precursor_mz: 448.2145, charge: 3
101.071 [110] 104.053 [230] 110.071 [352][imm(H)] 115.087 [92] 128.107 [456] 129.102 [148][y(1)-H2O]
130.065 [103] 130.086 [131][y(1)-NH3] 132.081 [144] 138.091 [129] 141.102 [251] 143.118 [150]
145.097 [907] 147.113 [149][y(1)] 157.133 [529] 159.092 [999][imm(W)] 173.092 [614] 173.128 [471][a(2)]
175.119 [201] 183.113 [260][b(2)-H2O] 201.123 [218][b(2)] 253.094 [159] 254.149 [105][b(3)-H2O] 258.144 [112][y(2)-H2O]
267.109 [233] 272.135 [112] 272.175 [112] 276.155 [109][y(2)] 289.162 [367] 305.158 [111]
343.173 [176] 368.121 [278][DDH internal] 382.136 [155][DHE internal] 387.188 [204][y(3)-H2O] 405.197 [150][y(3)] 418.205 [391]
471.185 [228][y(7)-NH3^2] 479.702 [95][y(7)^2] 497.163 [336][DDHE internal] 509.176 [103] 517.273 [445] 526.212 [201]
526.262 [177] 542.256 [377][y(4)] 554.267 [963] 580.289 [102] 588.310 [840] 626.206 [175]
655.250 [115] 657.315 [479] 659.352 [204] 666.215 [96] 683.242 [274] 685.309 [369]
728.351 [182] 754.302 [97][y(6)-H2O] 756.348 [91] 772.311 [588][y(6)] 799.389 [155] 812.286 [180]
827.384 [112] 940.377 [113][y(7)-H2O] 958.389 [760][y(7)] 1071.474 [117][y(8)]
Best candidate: VTALWDDHEEK [99%]
Intensity explained: 38%
Backbone bonds with an ion: 8 of 10
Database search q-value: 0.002
Observed mass: 1341.622 Da
Probable second peptide in the scan: DARPNMAAVENR, 3+, precursor 448.55. Ions: 175.119 [y(1)] | 289.162 [y(2)] | 343.173 [b(3)] | 418.205 [y(3)] | 517.273 [y(4)] | 554.267 [b(5)] | 588.310 [y(5)] | 659.352 [y(6)] | 685.309 [b(6)] | 756.348 [b(7)] | 827.384 [b(8)]

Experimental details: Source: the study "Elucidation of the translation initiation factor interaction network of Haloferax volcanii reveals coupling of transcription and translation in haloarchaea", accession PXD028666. Source species: Haloferax volcanii. The sample was digested using trypsin. Spectra were acquired by HCD fragmentation; the instrument was LTQ Orbitrap Velos.